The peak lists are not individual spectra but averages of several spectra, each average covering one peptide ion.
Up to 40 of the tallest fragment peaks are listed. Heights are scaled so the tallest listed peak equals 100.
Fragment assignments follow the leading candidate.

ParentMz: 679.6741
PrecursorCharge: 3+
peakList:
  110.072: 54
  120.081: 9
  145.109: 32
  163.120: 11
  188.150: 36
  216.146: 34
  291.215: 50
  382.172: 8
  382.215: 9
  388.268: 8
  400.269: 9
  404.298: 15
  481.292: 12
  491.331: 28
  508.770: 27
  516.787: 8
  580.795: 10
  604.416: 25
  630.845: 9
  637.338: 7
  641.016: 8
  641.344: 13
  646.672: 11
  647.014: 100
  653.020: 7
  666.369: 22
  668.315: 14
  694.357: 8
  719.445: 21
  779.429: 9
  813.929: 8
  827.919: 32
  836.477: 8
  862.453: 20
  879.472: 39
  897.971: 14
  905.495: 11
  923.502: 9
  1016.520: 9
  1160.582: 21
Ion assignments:
291.215,y1 +K(itraq4)
404.298,y2 +L
491.331,y3 +S
604.416,y4 +L
719.445,y5 +D
879.472,y6 +C(cam)
508.770,y7^2+ +H
1160.582,y9 +GS
580.795,y9^2+
637.338,y10^2+ +I
694.357,y11^2+ +N
216.146,b1 +(itraq4)-A
862.453,y6-NH3
813.929,y14-H3PO4^2+
481.292,b4-H3PO4
666.369,b6-H3PO4
836.477,b8-H3PO4
923.502,b9-H3PO4
668.315,b12-H3PO4^2+
188.150,a1
647.014,parent-H3PO4^3+
110.072,imm. H
145.109,tag ion
Candidate peptides: {"(itraq4)-APS(ph)VANIGSHC(cam)DLSLK(itraq4)": "99%"}
Elemental formula: C78[13C]6H142N23[15N]2O29PS
Calculated monoisotopic mass: 2036.0006 Da
Explained intensity: 76%
Protein match: Filamin-A (Flna, Q8BTM8)
Taxon: Mus musculus
Order not fixed by the main ion series: P2-A5, G8-S9

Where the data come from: The specimen is from Mus musculus. Fragmentation | HCD.